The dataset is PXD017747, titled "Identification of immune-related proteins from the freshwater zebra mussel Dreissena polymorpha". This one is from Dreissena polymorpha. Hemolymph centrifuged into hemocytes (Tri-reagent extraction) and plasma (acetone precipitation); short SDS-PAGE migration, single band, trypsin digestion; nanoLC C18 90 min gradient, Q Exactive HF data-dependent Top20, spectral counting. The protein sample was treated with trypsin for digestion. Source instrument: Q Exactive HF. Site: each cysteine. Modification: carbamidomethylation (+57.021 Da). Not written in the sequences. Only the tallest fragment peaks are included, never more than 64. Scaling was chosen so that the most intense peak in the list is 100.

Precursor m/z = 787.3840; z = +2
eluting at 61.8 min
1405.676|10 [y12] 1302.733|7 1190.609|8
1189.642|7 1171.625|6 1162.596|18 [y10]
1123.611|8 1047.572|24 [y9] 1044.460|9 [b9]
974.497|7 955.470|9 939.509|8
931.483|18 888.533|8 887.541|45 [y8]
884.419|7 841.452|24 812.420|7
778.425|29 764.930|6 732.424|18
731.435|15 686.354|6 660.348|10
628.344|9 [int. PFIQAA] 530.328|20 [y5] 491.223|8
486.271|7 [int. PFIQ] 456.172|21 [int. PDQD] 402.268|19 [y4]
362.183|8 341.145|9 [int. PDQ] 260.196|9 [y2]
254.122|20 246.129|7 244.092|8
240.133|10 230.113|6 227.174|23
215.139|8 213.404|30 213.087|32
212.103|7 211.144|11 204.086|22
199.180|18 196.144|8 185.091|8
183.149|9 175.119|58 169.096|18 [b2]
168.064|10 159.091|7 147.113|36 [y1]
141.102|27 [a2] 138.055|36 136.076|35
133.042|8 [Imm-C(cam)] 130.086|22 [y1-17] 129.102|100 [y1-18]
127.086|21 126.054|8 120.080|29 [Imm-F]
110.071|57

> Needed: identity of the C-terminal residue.
Lysine [K].

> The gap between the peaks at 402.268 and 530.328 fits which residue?
The match is glutamine (Q): gap 128.060, residue mass 128.059.

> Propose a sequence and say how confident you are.
APDQDCPFIQAAIK, probability 0.90

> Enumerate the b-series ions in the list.
b2 and b9.

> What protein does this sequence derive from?
ELMO domain-containing protein (DPMN_175949, A0A9D4E635), residues 391 to 404.